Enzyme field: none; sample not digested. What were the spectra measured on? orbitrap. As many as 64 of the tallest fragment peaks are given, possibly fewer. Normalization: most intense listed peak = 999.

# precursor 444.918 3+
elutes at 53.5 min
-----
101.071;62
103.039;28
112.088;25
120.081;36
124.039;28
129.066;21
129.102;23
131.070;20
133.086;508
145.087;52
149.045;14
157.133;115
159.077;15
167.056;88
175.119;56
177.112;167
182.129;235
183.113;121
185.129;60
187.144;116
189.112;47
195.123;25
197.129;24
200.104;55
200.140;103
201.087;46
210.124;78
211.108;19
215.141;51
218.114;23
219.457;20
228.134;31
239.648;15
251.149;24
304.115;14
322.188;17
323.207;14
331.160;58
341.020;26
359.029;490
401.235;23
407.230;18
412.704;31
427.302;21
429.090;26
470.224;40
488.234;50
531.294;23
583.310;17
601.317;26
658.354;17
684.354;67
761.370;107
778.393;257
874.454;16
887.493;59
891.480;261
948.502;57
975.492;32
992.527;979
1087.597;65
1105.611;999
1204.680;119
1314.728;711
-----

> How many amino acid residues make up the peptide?
It contains 11 residues.

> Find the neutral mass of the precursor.
The calculation (m/z − 1.00728) × 3 returns 1331.732 Da.

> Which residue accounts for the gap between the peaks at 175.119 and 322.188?
Observed difference: 147.069. Matching residue: phenylalanine (F). Residue mass: 147.068.

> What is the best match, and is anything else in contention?
QVITIGNERFR
Posterior probability: 0.99

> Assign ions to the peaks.
101.071 = a1+, 112.088 = R-NH3 immonium, 120.081 = F immonium, 175.119 = y1+, 187.144 = internal IT-CO, 197.129 = internal IT-H2O, 200.140 = a2+, 210.124 = b2-H2O+, 211.108 = b2-NH3+, 215.141 = internal IT, 228.134 = b2+, 239.648 = y3++, 322.188 = y2+, 323.207 = b3-H2O+, 761.370 = y6-NH3+, 778.393 = y6+, 874.454 = y7-NH3+, 891.480 = y7+, 975.492 = y8-NH3+, 992.527 = y8+, 1087.597 = y9-H2O+, 1105.611 = y9+, 1204.680 = y10+

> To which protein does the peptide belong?
Actin, cytoplasmic 2 (ACTG1, P63261), residues 246 to 256; it is shared, with other genes numbering 9.